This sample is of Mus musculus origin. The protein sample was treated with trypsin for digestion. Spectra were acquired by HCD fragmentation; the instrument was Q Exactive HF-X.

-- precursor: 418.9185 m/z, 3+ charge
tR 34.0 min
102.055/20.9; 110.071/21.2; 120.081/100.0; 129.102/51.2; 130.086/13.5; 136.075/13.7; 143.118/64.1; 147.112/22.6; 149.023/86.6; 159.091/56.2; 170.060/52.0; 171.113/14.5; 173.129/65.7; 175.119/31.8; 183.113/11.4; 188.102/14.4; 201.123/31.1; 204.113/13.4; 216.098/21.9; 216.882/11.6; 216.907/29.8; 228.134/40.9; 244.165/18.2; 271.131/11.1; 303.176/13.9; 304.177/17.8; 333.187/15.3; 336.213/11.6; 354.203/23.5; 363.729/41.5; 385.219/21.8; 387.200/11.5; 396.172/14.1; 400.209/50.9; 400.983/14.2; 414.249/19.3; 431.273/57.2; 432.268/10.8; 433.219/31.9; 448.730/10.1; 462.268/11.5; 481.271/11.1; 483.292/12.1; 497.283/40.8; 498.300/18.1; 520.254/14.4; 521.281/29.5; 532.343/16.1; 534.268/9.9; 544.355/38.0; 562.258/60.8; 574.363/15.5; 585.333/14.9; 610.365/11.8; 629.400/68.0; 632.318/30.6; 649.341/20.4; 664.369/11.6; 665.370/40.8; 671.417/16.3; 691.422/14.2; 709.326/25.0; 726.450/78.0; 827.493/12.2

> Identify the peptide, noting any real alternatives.
ISLNTPPGTKVK - secure, 99%

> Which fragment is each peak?
- y1-H2O, 129.102
- y1-NH3, 130.086
- y1, 147.112
- a2, 173.129
- b2-H2O, 183.113
- b2, 201.123
- y7++, 363.729
- y8++, 414.249
- y9-H2O++, 462.268
- internal PGTKV, 483.292
- y5, 532.343
- y6, 629.400
- y7, 726.450
- y8, 827.493

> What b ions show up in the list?
b2.